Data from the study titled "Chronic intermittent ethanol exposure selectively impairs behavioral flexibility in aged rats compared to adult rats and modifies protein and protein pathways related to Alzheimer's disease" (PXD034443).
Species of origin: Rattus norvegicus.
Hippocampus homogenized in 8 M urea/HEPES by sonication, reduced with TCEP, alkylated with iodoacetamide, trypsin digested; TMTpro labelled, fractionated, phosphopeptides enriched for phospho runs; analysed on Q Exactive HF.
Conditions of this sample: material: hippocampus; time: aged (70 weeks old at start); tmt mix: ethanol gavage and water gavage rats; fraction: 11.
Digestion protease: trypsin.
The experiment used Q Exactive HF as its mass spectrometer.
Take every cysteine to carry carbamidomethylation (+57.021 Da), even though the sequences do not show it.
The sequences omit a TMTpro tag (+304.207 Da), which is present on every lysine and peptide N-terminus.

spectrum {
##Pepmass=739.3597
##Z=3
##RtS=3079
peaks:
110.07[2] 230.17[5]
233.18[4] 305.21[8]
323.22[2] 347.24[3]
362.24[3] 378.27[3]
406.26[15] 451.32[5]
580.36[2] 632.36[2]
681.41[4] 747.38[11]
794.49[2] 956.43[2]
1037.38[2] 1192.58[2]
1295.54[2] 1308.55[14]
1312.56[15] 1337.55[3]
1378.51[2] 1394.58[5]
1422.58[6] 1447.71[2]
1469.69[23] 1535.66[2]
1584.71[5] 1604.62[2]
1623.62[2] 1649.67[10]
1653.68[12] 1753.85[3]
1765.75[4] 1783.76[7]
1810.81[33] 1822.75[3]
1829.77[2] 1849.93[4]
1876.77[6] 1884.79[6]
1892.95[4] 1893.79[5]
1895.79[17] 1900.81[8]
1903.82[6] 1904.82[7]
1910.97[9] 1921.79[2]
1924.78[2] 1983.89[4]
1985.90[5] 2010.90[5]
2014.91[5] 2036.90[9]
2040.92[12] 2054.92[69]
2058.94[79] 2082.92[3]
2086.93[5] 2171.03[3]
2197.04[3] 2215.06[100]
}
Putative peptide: TPEDGGYSCEITEK, carrying a sodium ion in place of a proton (+21.982 Da) at an undetermined site [highly likely, 90%]
From protein: Microtubule-associated protein 1B (Map1b, P15205); Protein positions: 1925-1938; Organism: Rattus norvegicus; Observed mass: 2215.057 Da
Peak assignments: cleaved tag 305.21 | a1 378.27 | b1 406.26 | y1 451.32 | y2 580.36 | b3 632.36 | y3 681.41 | b4 747.38 | y4 794.49 | y7 1192.58 | a10 1394.58 | b10 1422.58 | y10 1469.69 | b11 1535.66 | y11 1584.71 | b13 1765.75 | y13 1810.81